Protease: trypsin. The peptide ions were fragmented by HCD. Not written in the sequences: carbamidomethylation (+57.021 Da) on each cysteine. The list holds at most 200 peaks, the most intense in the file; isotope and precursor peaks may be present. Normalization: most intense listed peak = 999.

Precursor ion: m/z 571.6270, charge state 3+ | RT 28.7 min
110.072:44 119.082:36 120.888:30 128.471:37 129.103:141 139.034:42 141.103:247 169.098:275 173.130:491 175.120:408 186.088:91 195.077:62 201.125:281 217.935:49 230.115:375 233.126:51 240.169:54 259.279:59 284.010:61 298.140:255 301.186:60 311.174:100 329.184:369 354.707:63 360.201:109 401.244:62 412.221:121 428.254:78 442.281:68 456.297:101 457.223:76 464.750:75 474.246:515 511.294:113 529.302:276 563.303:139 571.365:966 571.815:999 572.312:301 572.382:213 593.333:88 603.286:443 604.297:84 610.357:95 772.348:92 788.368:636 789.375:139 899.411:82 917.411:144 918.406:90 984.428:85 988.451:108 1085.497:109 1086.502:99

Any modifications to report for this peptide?
No, there is none to report.

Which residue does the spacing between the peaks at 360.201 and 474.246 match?
The residue mass of asparagine (N) is 114.043, which matches the gap of 114.045.

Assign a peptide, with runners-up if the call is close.
TVTQVVPAEGQENGQR 98%

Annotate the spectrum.
175.120 → y1
360.201 → y3
474.246 → y4
603.286 → y5
788.368 → y7
917.411 → y8
988.451 → y9
1085.497 → y10
201.125 → b2
529.302 → b5
457.223 → y4-NH3
899.411 → y8-H2O
412.221 → b4-H2O
511.294 → b5-H2O
610.357 → b6-H2O
173.130 → a2
141.103 → internal-PA-CO
169.098 → internal-PA
186.088 → internal-GQ
230.115 → internal-TQ
298.140 → internal-PAE
311.174 → internal-VTQ-H2O
329.184 → internal-VTQ
428.254 → internal-VTQV
789.375 → y7 isotope
918.406 → y8 isotope
1086.502 → y10 isotope

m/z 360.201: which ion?
m/z 360.201 is assigned as y3, that is, the last 3 residues (GQR), charge 1+.

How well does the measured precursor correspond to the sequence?
The theoretical m/z is 571.6236, which gives an error of +6.0 ppm.